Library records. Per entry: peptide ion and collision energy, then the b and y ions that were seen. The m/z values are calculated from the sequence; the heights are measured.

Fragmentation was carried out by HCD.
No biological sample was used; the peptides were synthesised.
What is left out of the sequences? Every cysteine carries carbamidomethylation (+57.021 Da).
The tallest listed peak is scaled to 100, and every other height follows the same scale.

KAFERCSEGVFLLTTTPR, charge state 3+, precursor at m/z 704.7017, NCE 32
175.119 10 y1
200.139 1 b2
272.172 25 y2
373.219 16 y3
474.267 18 y4
575.315 76 y5
688.399 78 y6
801.483 73 y7
883.449 2 y15²⁺
948.551 100 y8
1008.457 1 b8
1233.684 1 y11

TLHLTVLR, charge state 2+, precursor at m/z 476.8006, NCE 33
175.119 78 y1
215.139 13 b2
288.203 19 y2
352.198 17 b3
369.735 92 y6²⁺
601.403 100 y5
738.462 71 y6

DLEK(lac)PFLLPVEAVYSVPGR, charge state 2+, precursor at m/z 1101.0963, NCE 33
175.119 28 y1
229.118 23 b2
329.193 39 y3
358.161 12 b3
428.262 5 y4
558.277 7 b4
587.317 4 y11²⁺
655.330 6 b5
678.357 11 y6
848.462 7 y8
977.505 4 y9
1173.626 100 y11
1286.710 21 y12
1399.794 5 y13
1643.916 30 y15

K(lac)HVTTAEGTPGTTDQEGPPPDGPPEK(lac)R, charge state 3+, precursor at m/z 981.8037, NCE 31
175.119 68 y1
219.129 1 b3²⁺
338.182 26 b2
349.695 3 y5²⁺
375.235 23 y2
437.251 24 b3
484.246 15 y8²⁺
504.278 4 y3
532.772 100 y9²⁺
538.298 5 b4
547.777 2 b10²⁺
576.288 9 b11²⁺
581.299 81 y10²⁺
601.330 9 y4
609.809 20 y11²⁺
626.812 3 b12²⁺
639.346 16 b5
698.383 38 y5
710.383 9 b6
738.360 7 y13²⁺
755.405 98 y6
798.879 12 b15²⁺
839.426 14 b7
846.397 6 y15²⁺
870.432 10 y7
896.447 7 b8
940.437 2 b18²⁺
967.484 49 y8
973.958 22 y18²⁺
988.963 3 b19²⁺
997.495 91 b9
1064.537 76 y9
1151.569 7 b11
1161.590 77 y10
1218.611 64 y11
1252.617 2 b12
1347.654 9 y12
1468.691 7 b14
1596.750 7 b15
1725.793 1 b16
1782.814 14 b17

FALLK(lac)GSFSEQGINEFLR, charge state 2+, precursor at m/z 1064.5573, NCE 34
175.119 19 y1
219.113 63 b2
288.203 6 y2
332.197 57 b3
435.271 14 y3
445.281 5 b4
564.314 7 y4
645.397 3 b5
678.357 17 y5
702.419 1 b6
789.451 1 b7
791.441 4 y6
848.462 21 y7
976.521 18 y8
1105.564 13 y9
1192.596 35 y10
1339.664 23 y11
1426.696 23 y12
1483.718 100 y13
1683.834 31 y14
1796.918 6 y15
1910.002 1 y16

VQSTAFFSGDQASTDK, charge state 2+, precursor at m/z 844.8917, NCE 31
147.113 10 y1
228.134 100 b2
262.140 14 y2
315.166 17 b3
363.187 14 y3
416.214 6 b4
450.219 25 y4
487.251 7 b5
521.257 18 y5
601.770 1 y11²⁺
634.320 4 b6
637.288 1 y12²⁺
649.315 23 y6
764.342 5 y7
781.388 13 b7
795.358 1 y15²⁺
821.364 35 y8
908.396 61 y9
1055.464 54 y10
1202.532 60 y11
1273.570 22 y12
1374.617 15 y13
1461.649 35 y14
1589.708 1 y15

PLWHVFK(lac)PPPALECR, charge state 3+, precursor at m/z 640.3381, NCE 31
175.119 63 y1
211.144 48 b2
317.179 27 b5²⁺
397.223 21 b3
490.771 100 b7²⁺
534.282 42 b4
539.298 35 b8²⁺
587.824 13 b9²⁺
633.351 69 b5
636.350 5 b10²⁺
643.832 5 y10²⁺
648.313 6 y5
780.419 67 b6
792.932 4 b13²⁺
872.948 19 b14²⁺
980.535 53 b7
1077.588 4 b8
1271.693 1 b10

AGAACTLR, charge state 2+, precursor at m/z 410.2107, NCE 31
129.066 57 b2
175.119 100 y1
200.103 35 b3
275.144 13 y4²⁺
288.203 15 y2
310.663 9 y5²⁺
346.181 6 y6²⁺
389.251 45 y3
431.171 1 b5
549.281 86 y4
620.318 65 y5
645.302 27 b7
691.356 31 y6
748.377 26 y7

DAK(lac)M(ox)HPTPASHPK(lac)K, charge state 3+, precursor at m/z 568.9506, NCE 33
187.071 23 b2
387.187 42 b3
418.735 26 y7²⁺
444.282 100 y3
836.462 57 y7
1034.563 52 y9

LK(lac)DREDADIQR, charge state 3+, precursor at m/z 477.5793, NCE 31
175.119 100 y1
208.634 3 y3²⁺
293.171 1 b4²⁺
301.666 1 y5²⁺
303.178 8 y2
314.207 2 b2
357.693 1 b5²⁺
415.206 6 b6²⁺
416.262 21 y3
423.701 1 y7²⁺
450.725 4 b7²⁺
501.752 14 y8²⁺
531.289 9 y4
559.265 32 y9²⁺
585.336 1 b4
602.326 5 y5
659.323 54 y10²⁺
829.405 1 b6
846.395 3 y7
900.442 1 b7
1015.469 2 b8

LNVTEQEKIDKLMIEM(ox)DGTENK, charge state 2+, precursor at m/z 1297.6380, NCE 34
147.113 40 y1
228.134 39 b2
261.156 100 y2
390.198 53 y3
548.267 73 y5
663.294 66 y6
939.372 80 y8

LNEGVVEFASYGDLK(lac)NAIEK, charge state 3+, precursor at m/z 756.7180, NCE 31
147.113 40 y1
228.134 49 b2
276.155 53 y2
357.177 13 b3
389.239 25 y3
414.198 9 b4
444.263 11 y7²⁺
460.277 28 y4
501.777 13 y8²⁺
513.267 39 b5
530.288 8 y9²⁺
574.320 79 y5
611.819 14 y10²⁺
612.335 12 b6
655.335 10 y11²⁺
741.378 26 b7
764.388 1 y13²⁺
774.436 83 y6
887.520 46 y7
888.446 12 b8
940.457 6 b17²⁺
956.489 6 y17²⁺
959.483 5 b9
1002.547 31 y8
1046.515 2 b10
1059.568 100 y9
1209.579 1 b11
1222.631 39 y10
1266.600 2 b12
1309.663 48 y11
1380.701 11 y12
1381.627 1 b13
1494.711 3 b14
1527.769 1 y13
1656.812 1 y14

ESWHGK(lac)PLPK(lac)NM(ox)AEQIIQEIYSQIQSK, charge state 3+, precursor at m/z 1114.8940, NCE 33
147.113 7 y1
181.605 11 y3²⁺
217.082 3 b2
234.145 22 y2
299.124 1 b5²⁺
362.203 29 y3
447.709 2 b7²⁺
475.287 30 y4
504.251 2 b8²⁺
540.220 13 b4
597.242 13 b5
603.346 10 y5
690.378 52 y6
709.857 3 b11²⁺
783.375 11 b12²⁺
797.358 86 b6
818.893 6 b13²⁺
853.441 55 y7
883.414 8 b14²⁺
894.410 8 b7
947.444 12 b15²⁺
966.525 31 y8
1003.986 10 b16²⁺
1007.495 100 b8
1060.528 2 b17²⁺
1095.568 30 y9
1104.547 5 b9
1168.594 4 y19²⁺
1189.078 4 b19²⁺
1223.627 37 y10
1304.663 17 b10
1336.711 44 y11
1418.706 8 b11
1449.795 12 y12
1577.853 7 y13
1706.896 3 y14
1765.821 3 b14